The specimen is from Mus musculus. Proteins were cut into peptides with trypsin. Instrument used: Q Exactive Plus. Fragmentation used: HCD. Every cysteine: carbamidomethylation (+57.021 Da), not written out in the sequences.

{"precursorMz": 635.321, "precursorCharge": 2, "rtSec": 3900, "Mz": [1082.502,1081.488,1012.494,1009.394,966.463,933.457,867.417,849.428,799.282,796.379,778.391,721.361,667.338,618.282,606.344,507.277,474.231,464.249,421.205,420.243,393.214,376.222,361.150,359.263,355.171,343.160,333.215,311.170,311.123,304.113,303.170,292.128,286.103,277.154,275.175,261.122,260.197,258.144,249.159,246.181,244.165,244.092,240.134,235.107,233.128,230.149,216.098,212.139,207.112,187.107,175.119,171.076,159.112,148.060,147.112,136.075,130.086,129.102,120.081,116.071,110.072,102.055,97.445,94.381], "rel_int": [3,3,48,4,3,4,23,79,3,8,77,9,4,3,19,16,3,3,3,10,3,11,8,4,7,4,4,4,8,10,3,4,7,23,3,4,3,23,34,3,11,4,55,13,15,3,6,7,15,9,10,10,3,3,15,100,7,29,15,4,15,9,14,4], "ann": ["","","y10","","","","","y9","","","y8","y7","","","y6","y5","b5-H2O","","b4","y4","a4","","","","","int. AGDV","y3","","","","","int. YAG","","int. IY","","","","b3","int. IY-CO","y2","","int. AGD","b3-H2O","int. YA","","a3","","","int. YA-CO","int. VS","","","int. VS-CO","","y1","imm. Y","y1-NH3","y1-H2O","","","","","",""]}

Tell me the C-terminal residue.
Lysine, i.e. K.

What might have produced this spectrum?
GSIYAGDVSSSVK
Est. probability: 99%

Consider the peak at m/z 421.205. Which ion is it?
Ion b4 is the peak at m/z 421.205: the first 4 residues (GSIY), charge 1+.

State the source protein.
Adhesion G protein-coupled receptor L1 (Adgrl1, Q80TR1), residues 558 to 570.

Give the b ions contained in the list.
b3 and b4.

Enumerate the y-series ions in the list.
y1, y2, y3, y4, y5, y6, y7, y8, y9 and y10.